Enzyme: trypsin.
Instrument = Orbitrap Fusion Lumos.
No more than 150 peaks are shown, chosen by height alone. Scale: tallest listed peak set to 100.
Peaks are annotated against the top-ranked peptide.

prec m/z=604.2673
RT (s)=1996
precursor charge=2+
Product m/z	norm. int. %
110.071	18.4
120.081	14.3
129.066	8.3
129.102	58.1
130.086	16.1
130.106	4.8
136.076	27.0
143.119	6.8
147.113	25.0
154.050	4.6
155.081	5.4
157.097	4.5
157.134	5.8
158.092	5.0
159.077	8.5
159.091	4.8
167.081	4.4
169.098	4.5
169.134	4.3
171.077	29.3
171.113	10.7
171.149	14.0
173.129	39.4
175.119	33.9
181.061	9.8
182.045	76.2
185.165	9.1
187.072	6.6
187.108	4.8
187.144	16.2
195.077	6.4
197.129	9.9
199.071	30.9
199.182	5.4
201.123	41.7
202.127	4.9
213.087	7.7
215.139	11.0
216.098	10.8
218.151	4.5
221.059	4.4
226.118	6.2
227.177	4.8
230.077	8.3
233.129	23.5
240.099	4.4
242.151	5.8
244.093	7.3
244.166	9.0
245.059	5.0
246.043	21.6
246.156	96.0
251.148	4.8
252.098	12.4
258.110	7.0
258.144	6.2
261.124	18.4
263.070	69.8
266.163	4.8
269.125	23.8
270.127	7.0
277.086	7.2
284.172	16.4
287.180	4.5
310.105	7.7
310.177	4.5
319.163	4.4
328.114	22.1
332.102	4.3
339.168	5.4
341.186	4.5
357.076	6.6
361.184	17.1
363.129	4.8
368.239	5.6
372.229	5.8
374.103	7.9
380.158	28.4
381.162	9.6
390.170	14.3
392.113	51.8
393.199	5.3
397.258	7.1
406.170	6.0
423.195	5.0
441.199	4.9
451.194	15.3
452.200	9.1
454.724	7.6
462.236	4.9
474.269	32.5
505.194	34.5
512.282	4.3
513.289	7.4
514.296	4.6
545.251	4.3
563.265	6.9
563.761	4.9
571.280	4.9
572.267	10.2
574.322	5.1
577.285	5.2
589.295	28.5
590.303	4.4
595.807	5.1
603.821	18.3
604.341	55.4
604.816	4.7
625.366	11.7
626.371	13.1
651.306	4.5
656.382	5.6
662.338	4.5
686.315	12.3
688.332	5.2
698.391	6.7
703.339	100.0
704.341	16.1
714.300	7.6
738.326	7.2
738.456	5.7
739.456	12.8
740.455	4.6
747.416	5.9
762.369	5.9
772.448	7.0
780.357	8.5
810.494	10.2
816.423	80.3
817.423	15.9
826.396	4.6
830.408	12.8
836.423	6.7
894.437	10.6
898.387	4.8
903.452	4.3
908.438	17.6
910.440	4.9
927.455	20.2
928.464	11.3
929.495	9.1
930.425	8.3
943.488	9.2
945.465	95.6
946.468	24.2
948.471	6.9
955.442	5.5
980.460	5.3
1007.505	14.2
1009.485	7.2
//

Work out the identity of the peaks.
175.12 → y1 +R
246.16 → y2 +A
361.18 → y3 +N(deam)
474.27 → y4 +L
589.30 → y5 +D
703.34 → y6 +N
816.42 → y7 +L
945.47 → y8 +E
263.07 → b2 +DM(ox)
392.11 → b3 +E
505.19 → b4 +L
158.09 → y1-NH3
571.28 → y5-H2O
572.27 → y5-NH3
686.32 → y6-NH3
927.46 → y8-H2O
199.07 → b2-CH4SO
245.06 → b2-H2O
328.11 → b3-CH4SO
374.10 → b3-H2O
441.20 → b4-CH4SO
898.39 → b8-CH4SO
390.17 → int. M(ox)EL
590.30 → y5 13C
704.34 → y6 13C
817.42 → y7 13C
928.46 → y8-H2O 13C
946.47 → y8 13C

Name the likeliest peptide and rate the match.
DM(ox)ELNDLN(deam)AR
Confidence: 0.99

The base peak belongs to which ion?
The ion at m/z 703.339 is y6, corresponding to the last 6 residues (NDLNAR), charge 1+.

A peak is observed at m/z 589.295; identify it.
mz=589.295; ion=y5; description=the last 5 residues (DLNAR), charge 1+

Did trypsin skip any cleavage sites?
Missed cleavages: none.

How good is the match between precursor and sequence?
From the calculated m/z, 604.2666, an error of +1.1 ppm follows.